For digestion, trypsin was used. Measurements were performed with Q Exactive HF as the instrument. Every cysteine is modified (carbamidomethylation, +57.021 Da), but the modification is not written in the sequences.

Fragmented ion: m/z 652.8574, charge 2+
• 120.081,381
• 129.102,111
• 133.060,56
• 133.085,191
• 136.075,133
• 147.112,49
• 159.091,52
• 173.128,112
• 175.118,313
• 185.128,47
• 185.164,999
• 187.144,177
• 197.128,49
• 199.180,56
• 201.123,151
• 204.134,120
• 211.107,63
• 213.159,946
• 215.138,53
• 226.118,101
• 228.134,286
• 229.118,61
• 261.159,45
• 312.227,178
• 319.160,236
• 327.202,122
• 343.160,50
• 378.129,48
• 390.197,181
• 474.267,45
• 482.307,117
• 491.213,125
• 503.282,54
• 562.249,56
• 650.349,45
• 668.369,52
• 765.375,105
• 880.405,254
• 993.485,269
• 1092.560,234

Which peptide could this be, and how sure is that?
VLVIDDFLAN[Deamidated]GK
Conf.: 0.99

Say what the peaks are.
120.081 = F immonium, 129.102 = y1-H2O, 147.112 = y1, 185.128 = LA internal, 185.164 = a2, 201.123 = ID-CO internal, 204.134 = y2, 213.159 = b2, 229.118 = ID internal, 261.159 = FL internal, 312.227 = b3, 319.160 = y3, 378.129 = DDF internal, 390.197 = y4, 491.213 = IDDF internal, 503.282 = y5, 650.349 = y6, 765.375 = y7, 880.405 = y8, 993.485 = y9, 1092.560 = y10

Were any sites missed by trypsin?
No, none.

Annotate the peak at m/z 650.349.
Peak m/z 650.349 -> y6: the last 6 residues (FLANGK), charge 1+.